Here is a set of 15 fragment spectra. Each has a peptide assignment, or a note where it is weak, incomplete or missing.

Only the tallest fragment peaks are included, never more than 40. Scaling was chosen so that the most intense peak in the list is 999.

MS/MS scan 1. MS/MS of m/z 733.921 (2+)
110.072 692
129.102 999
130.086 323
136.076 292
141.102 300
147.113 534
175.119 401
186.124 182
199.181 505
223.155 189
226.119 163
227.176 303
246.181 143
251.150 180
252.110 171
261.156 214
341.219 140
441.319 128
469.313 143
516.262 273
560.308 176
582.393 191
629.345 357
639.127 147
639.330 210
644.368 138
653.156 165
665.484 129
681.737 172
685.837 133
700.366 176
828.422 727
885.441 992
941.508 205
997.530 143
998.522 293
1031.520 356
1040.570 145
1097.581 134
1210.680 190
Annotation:
- 175.119: y1
- 885.441: y7
- 998.522: y8
- 1097.581: y9
- 1210.680: y10
- 469.313: b5
- 582.393: b6
- 441.319: a5
- 341.219: AGLV internal
Peptide: KAGLVIPPEK(+57.02)SDR
ID confidence: speculative, 20%
Runners-up: KAGLVIPPEKSD(+57.02)R (speculative, 10%); KAGLVIPPE(+57.02)KSDR (speculative, 10%)

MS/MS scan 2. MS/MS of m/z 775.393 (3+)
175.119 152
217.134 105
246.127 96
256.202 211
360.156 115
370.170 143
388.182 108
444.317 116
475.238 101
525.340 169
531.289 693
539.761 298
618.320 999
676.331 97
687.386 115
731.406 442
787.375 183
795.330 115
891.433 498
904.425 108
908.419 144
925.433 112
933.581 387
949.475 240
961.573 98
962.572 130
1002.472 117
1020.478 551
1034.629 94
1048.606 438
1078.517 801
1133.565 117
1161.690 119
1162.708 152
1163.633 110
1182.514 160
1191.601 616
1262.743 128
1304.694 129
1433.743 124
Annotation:
- 175.119: y1
- 531.289: y5
- 618.320: y6
- 731.406: y7
- 891.433: y8
- 1020.478: y9
- 1133.565: y10
- 949.475: b8
- 475.238: b8++
- 1078.517: b9
- 539.761: b9++
- 1191.601: b10
- 1304.694: b11
- 1433.743: b12
- 1002.472: y9-H2O
- 256.202: a3
Peptide: IIGVH(+57.02)QEDELLEC(+57.02)LSPATSR
ID confidence: speculative, 15%
Runners-up: (+57.02)-IIGVHQEDELLEC(+57.02)LSPATSR (speculative, 10%); IIGVHQE(+57.02)DELLEC(+57.02)LSPATSR (speculative, 5%); IIGVHQED(+57.02)ELLEC(+57.02)LSPATSR (speculative, 5%)

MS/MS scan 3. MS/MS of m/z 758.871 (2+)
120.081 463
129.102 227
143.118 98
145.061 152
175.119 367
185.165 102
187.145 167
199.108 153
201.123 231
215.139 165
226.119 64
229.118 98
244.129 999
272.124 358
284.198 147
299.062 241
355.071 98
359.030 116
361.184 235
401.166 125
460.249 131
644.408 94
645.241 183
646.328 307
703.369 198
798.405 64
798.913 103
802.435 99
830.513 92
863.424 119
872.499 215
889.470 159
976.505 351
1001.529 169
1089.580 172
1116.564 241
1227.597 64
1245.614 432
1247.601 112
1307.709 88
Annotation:
- 175.119: y1
- 361.184: y3
- 460.249: y4
- 646.328: y5
- 872.499: y7
- 1001.529: y8
- 1116.564: y9
- 1245.614: y10
- 272.124: b2
- 401.166: b3
- 645.241: b5
- 1227.597: y10-H2O
- 145.061: a1
- 244.129: a2
- 201.123: VE-CO internal
- 229.118: VE internal
Peptide: (+57.02)-DVEDEILWVGER
ID confidence: tentative, 55%
Runners-up: D(+57.02)VEDEILWVGER (speculative, 15%)

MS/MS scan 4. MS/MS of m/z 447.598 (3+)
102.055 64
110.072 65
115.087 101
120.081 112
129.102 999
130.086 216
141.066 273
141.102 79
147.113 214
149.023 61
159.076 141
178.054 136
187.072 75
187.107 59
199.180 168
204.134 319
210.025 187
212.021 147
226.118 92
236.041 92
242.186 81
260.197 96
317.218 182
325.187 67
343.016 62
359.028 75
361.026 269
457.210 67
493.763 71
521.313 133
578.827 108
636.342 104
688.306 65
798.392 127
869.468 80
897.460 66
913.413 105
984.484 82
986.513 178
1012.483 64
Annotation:
- 147.113: y1
- 260.197: y2
- 986.513: y8
- 493.763: y8++
- 129.102: y1-H2O
- 130.086: y1-NH3
- 242.186: y2-H2O
- 199.180: a2
Peptide: ILKPTDE(+57.02)NLLK
ID confidence: speculative, 20%
Runners-up: ILKPTD(+57.02)ENLLK (speculative, 20%)

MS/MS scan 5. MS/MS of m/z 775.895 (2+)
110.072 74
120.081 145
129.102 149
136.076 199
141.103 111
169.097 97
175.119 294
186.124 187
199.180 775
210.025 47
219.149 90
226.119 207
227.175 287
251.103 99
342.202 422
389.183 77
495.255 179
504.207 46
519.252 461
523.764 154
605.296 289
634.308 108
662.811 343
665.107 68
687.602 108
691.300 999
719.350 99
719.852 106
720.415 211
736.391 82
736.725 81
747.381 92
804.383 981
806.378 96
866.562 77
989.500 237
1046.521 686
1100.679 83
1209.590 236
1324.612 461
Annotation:
- 175.119: y1
- 519.252: y4
- 691.300: y6
- 804.383: y7
- 989.500: y8
- 495.255: y8++
- 1046.521: y9
- 523.764: y9++
- 1209.590: y10
- 605.296: y10++
- 1324.612: y11
- 662.811: y11++
- 719.350: y12++
- 227.175: b2
- 342.202: b3
- 199.180: a2
- 136.076: imm. Y
- 719.852: y12++ isotope
Peptide: LIDYGK(+57.02)LGDTNER
ID confidence: fair, 75%

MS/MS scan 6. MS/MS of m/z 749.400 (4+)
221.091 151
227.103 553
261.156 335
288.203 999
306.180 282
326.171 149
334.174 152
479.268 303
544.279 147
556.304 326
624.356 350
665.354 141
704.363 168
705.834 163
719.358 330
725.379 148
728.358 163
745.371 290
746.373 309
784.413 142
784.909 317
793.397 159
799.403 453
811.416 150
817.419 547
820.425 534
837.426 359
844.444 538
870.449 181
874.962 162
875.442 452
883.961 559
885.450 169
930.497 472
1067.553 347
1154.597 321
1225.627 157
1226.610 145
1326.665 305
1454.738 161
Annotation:
- 288.203: y2
- 817.419: y7
- 930.497: y8
- 1067.553: y9
- 1154.597: y10
- 1225.627: y11
- 1326.665: y12
- 1454.738: y13
- 784.413: y14++
- 883.961: y16++
- 870.449: y24+++
- 745.371: b6
- 844.444: b7
- 479.268: b8++
- 799.403: y7-H2O
- 719.358: y13-NH3++
- 811.416: y15-NH3++
- 874.962: y16-H2O++
- 875.442: y16-NH3++
- 728.358: b6-NH3
- 556.304: b10-H2O++
Peptide: (+57.02)-LSKEETVLATVQALQTASHLSQQADLR
ID confidence: tentative, 45%
Runners-up: LSK(+57.02)EETVLATVQALQTASHLSQQADLR (speculative, 15%); LSKE(+57.02)ETVLATVQALQTASHLSQQADLR (speculative, 5%); LSKEE(+57.02)TVLATVQALQTASHLSQQADLR (speculative, 5%)

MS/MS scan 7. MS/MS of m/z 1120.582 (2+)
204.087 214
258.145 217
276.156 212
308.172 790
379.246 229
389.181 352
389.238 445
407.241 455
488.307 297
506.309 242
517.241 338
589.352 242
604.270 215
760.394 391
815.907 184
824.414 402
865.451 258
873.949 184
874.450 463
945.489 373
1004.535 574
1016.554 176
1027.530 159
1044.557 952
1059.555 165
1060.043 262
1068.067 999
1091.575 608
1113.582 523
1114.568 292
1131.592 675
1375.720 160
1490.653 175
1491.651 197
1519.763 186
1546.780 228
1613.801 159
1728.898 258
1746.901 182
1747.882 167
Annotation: -
Peptide: unassigned

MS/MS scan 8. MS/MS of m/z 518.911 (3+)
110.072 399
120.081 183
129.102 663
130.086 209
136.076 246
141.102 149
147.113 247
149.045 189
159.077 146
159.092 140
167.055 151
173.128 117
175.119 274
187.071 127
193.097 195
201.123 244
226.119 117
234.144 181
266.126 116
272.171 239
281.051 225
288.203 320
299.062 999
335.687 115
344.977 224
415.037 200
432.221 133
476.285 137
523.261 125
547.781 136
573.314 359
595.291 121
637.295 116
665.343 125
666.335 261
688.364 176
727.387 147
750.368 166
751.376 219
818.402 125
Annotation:
- 147.113: y1
- 234.144: y2
- 129.102: y1-H2O
- 130.086: y1-NH3
- 547.781: y9-H2O++
- 110.072: imm. H
Peptide: C(+39.99)GELEKENHQLSK
ID confidence: speculative, 30%

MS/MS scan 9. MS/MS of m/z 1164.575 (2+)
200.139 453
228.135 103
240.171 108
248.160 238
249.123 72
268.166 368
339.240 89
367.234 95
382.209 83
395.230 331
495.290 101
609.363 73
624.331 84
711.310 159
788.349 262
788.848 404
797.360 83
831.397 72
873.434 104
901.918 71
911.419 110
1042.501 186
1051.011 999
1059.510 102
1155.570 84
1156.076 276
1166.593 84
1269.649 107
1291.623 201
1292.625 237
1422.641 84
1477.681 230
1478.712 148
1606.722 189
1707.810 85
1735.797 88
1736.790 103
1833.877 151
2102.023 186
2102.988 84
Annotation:
- 248.160: y2
- 395.230: y3
- 609.363: y5
- 1269.649: y11
- 1477.681: y13
- 1606.722: y14
- 1833.877: y16
- 1051.011: y19++
- 228.135: b2
- 382.209: b4
- 495.290: b5
- 1059.510: b10
- 200.139: a2
- 1155.570: precursor-H2O++
- 1156.076: precursor-NH3++
- 249.123: FT internal
- 268.166: LPG internal
- 367.234: PGLV internal
Peptide: NLPGLVQEGEPFSEEATLFTK plus a sodium ion in place of a proton (+21.982 Da), site not determined
ID confidence: tentative, 40%

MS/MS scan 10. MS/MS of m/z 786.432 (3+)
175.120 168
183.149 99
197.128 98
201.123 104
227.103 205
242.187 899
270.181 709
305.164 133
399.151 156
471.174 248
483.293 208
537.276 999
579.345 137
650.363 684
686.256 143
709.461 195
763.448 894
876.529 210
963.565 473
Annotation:
- 175.120: y1
- 537.276: y4
- 650.363: y5
- 763.448: y6
- 876.529: y7
- 963.565: y8
- 270.181: b2
- 483.293: b5
- 709.461: b7
- 305.164: y2-NH3
- 242.187: a2
- 201.123: LS internal
- 227.103: PE internal
- 471.174: PEED internal
Peptide: (+57.02)-LVVGGLLSPEEDQSLLLSQFR
ID confidence: speculative, 35%

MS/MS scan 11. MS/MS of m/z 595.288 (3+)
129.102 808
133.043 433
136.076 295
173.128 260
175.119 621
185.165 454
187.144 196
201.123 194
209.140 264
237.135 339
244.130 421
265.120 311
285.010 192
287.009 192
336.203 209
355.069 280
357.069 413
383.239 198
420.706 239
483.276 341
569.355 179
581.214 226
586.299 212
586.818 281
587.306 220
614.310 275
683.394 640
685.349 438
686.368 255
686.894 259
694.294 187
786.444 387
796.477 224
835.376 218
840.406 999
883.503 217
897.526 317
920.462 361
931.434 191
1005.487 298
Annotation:
- 614.310: y5
- 840.406: y7
- 420.706: y7++
- 685.349: b6
- 129.102: y1-H2O
- 133.043: imm. C(cam)
Peptide: VKN(+0.98)NIDVC(+57.02)PEC(+57.02)GHLK
ID confidence: tentative, 50%
Runners-up: VKNN(+0.98)IDVC(+57.02)PEC(+57.02)GHLK (speculative, 35%)

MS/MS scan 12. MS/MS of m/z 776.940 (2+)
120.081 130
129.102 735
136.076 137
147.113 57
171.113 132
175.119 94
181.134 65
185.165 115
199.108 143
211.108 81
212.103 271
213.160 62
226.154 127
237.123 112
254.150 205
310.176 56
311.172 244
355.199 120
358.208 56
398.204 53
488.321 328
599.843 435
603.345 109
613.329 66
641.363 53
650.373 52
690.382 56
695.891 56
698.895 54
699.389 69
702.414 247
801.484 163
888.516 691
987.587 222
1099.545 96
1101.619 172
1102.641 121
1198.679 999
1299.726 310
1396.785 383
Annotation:
- 175.119: y1
- 1198.679: y11
- 599.843: y11++
- 1299.726: y12
- 650.373: y12++
- 1396.785: y13
- 698.895: y13++
- 254.150: b2
- 355.199: b3
- 641.363: y12-H2O++
- 690.382: y13-NH3++
- 129.102: a1
- 226.154: a2
- 171.113: PT-CO internal
- 199.108: PT internal
- 398.204: PTAAG internal
Peptide: (+57.02)-VPTAAGAWLLRGQR
ID confidence: speculative, 35%

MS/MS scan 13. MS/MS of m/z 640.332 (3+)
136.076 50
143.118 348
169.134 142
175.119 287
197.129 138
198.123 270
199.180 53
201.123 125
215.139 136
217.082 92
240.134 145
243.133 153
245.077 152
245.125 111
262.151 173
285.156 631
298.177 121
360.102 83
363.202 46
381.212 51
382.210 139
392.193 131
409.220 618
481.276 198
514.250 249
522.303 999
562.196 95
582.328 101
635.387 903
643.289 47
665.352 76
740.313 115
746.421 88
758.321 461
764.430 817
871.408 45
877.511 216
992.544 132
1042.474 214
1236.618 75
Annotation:
- 175.119: y1
- 262.151: y2
- 409.220: y3
- 522.303: y4
- 635.387: y5
- 764.430: y6
- 877.511: y7
- 992.544: y8
- 1236.618: y10
- 285.156: b2
- 382.210: b3
- 481.276: b4
- 582.328: b5
- 1042.474: b9
- 245.125: y2-NH3
- 392.193: y3-NH3
- 746.421: y6-H2O
- 143.118: a1
- 169.134: PV-CO internal
- 197.129: PV internal
- 201.123: VT internal
- 215.139: LE-CO internal
- 217.082: TD internal
- 243.133: LE internal
- 245.077: DE internal
- 298.177: PVT internal
- 360.102: DED internal
- 514.250: PVTTD internal
- 643.289: PVTTDE internal
Peptide: (+57.02)-LNPVTTDEDLEIIFSR
ID confidence: fair, 75%

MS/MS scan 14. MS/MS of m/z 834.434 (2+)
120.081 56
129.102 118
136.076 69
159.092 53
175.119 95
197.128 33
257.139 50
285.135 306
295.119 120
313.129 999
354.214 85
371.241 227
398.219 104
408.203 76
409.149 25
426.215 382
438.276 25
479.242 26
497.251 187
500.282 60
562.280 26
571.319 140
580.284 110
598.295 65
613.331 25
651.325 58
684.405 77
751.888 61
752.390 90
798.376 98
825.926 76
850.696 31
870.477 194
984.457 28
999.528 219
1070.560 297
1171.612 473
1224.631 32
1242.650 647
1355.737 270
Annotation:
- 175.119: y1
- 371.241: y3
- 500.282: y4
- 571.319: y5
- 684.405: y6
- 870.477: y7
- 999.528: y8
- 1070.560: y9
- 1171.612: y10
- 1242.650: y11
- 1355.737: y12
- 313.129: b2
- 426.215: b3
- 497.251: b4
- 598.295: b5
- 798.376: b7
- 984.457: b8
- 354.214: y3-NH3
- 1224.631: y11-H2O
- 295.119: b2-H2O
- 408.203: b3-H2O
- 479.242: b4-H2O
- 580.284: b5-H2O
- 651.325: b6-H2O
- 285.135: a2
- 398.219: a3
- 825.926: precursor-NH3++
- 197.128: PV internal
- 120.081: imm. F
- 159.092: imm. W
Peptide: (+27.99)-FHLATAEWIAEPVR
ID confidence: good, 85%
Share of listed intensity explained: 91% | Cleavages seen: 11 of 13

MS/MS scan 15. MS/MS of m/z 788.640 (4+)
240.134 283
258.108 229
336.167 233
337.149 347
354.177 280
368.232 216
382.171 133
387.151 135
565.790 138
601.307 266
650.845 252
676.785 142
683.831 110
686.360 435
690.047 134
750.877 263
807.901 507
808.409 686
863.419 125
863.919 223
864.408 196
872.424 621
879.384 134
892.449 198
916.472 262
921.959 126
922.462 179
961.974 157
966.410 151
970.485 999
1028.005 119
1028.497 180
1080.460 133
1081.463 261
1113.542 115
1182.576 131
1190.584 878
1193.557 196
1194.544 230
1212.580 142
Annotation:
- 565.790: y9++
- 601.307: y10++
- 650.845: y11++
- 686.360: y12++
- 750.877: y13++
- 807.901: y14++
- 872.424: y15++
- 921.959: y16++
- 970.485: y17++
- 1028.005: y18++
- 1190.584: y21++
- 916.472: y25+++
- 1212.580: b12
- 1113.542: y9-NH3
- 863.419: y15-H2O++
- 863.919: y15-NH3++
- 961.974: y17-NH3++
- 258.108: b3-H2O
- 387.151: b4-H2O
- 240.134: PAA internal
- 368.232: PAAK internal
- 808.409: y14++ isotope
- 922.462: y16++ isotope
Peptide: TSSEPAAKPEVDPVENEAVAPEFTNRNPR
ID confidence: good, 90%
Share of listed intensity explained: 70% | Cleavages seen: 12 of 28 | Termini: one end was not made by the enzyme

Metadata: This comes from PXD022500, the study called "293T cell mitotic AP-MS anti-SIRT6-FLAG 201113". Derived from Homo sapiens. The study asks how SIRT6 and the anaphase-promoting complex (APC/C) regulate each other during mitosis. HEK293T cells stably expressing FLAG-tagged SIRT6 or an empty vector were arrested in mitosis with paclitaxel, and anti-FLAG immunoprecipitates were analysed by affinity purification mass spectrometry to find SIRT6 interaction partners. enzyme=trypsin. The measurements used Q Exactive HF as the mass spectrometer and HCD for fragmentation.